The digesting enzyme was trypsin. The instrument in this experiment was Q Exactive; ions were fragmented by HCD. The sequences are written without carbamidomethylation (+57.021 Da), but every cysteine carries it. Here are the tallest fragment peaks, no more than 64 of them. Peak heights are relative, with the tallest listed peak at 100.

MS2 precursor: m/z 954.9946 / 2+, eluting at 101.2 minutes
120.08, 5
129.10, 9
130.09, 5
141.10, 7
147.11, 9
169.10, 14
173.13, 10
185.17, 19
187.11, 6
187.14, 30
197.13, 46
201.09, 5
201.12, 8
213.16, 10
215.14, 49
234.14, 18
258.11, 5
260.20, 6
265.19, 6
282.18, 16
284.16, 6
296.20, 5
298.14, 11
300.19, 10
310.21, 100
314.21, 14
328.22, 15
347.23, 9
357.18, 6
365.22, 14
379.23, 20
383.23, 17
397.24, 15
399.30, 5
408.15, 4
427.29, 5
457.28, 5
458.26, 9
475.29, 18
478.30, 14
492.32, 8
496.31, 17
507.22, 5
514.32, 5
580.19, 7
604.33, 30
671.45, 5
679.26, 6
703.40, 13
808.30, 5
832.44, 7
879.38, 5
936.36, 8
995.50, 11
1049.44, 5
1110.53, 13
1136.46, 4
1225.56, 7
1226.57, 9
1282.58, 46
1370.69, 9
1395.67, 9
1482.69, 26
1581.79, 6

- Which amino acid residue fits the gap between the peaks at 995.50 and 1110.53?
  Difference 115.03, in line with aspartate (D) (residue mass 115.03).

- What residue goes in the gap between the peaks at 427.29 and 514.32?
  Difference 87.03, in line with serine (S) (residue mass 87.03).

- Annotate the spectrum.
  310.21 b3-H2O, 215.14 b2, 1282.58 y11, 197.13 b2-H2O, 187.14 a2, 604.33 y5, 1482.69 y13, 185.17 int. IV-CO, 234.14 y2, 475.29 y4, 496.31 b5-H2O, 282.18 int. IVS-H2O, 328.22 b3, 169.10 int. VS-H2O, 314.21 int. TIV, 1110.53 y9, 703.40 y6, 995.50 y8, 173.13 int. SI-CO, 300.19 int. IVS, 213.16 int. IV, 458.26 y4-NH3, 129.10 y1-H2O, 347.23 y3, 1395.67 y12, 147.11 y1, 1226.57 y10 13C, 201.12 int. SI, 832.44 y7, 1225.56 y10, 357.18 int. VEQ, 187.11 int. VS, 399.30 a4, 258.11 int. EQ, 130.09 y1-NH3, 296.20 int. TIV-H2O, 457.28 y4-H2O, 514.32 b5, 427.29 b4

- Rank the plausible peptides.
  ITIVSIGDDYEVEQISK
P(correct): 0.99

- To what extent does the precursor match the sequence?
  The error is +1.0 ppm relative to the theoretical m/z of 954.9937.

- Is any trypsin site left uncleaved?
  No, none.

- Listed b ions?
  b2, b3, b4 and b5.